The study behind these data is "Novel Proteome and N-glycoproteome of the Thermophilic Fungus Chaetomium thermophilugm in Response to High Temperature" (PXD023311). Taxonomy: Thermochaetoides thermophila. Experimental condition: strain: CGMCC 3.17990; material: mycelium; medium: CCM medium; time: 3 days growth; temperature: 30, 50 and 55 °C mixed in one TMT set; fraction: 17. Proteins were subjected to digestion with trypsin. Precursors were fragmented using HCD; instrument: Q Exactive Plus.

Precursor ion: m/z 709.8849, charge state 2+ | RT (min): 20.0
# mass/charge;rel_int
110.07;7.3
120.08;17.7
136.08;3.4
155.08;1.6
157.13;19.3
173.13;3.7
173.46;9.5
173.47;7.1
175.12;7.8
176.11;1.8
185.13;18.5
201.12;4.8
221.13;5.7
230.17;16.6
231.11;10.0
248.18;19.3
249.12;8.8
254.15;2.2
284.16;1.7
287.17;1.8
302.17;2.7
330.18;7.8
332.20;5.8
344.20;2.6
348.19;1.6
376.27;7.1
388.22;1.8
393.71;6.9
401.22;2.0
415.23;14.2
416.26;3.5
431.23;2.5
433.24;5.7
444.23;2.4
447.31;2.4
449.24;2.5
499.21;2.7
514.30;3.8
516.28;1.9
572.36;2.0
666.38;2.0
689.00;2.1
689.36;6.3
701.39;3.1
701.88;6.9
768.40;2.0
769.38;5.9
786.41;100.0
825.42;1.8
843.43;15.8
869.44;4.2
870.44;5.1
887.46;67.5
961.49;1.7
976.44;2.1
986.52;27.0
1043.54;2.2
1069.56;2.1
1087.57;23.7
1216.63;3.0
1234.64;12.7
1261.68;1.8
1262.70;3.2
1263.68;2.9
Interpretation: AIFTVTPGSEQIR
Probability correct: 99%
Mods: none; Error: -0.9 ppm; Taxon: Chaetomium thermophilum; Observed mass: 1417.755 Da
Fragment matches: immonium F 120.08, int(PG) 155.08, a2 157.13, int(TV-CO) 173.13, y1 175.12, b2 185.13, int(TV) 201.12, int(FT-CO) 221.13, int(FT-H2O) 231.11, int(FT) 249.12, int(TVT-H2O) 284.16, int(TVT) 302.17, int(FTV-H2O) 330.18, b3 332.20, int(FTV) 348.19, y7²⁺ 393.71, b4-H2O 415.23, y3 416.26, b4 433.24, y8²⁺ 444.23, int(FTVT) 449.24, int(PGSEQ) 499.21, b5-H2O 514.30, y6 689.36, y7-H2O 768.40, y7-NH3 769.38, y7 786.41, y8-H2O 869.44, y8 887.46, y9 986.52, y10-H2O 1069.56, y10 1087.57, y11-H2O 1216.63, y11 1234.64